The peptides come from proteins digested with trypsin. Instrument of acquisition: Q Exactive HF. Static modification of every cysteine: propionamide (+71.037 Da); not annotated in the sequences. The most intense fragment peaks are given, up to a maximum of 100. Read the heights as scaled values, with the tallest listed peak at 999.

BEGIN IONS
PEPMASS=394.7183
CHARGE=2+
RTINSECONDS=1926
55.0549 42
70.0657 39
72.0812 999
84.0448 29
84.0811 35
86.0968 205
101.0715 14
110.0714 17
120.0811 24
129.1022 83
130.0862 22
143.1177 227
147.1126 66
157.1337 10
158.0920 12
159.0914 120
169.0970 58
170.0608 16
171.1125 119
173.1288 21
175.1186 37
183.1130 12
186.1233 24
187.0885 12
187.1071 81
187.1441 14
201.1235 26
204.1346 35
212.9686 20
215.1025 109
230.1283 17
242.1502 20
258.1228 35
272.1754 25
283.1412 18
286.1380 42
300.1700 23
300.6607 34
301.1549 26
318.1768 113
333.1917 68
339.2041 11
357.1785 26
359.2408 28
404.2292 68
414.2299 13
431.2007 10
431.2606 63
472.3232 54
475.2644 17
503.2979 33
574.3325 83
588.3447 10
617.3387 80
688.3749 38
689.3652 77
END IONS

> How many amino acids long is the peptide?
7 residues long.

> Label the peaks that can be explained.
147.1126: y1 +K, 333.1917: y2 +W, 404.2292: y3 +A, 503.2979: y4 +V, 574.3325: y5 +A, 689.3652: y6 +D, 215.1025: b2 +VD, 286.1380: b3 +A, 129.1022: y1-18, 130.0862: y1-17, 187.1071: a2, 230.1283: internal AW-28, 242.1502: internal AVA, 258.1228: internal AW, 357.1785: internal DAVA, 72.0812: imm. V, 84.0811: imm. K-17, 159.0914: imm. W

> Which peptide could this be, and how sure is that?
VDAVAWK - 99%
Further peaks fit a co-eluting peptide: VAWINGK (2+), giving 171.1125: b2, 204.1346: y2, 318.1768: y3, 431.2606: y4, 617.3387: y5, 688.3749: y6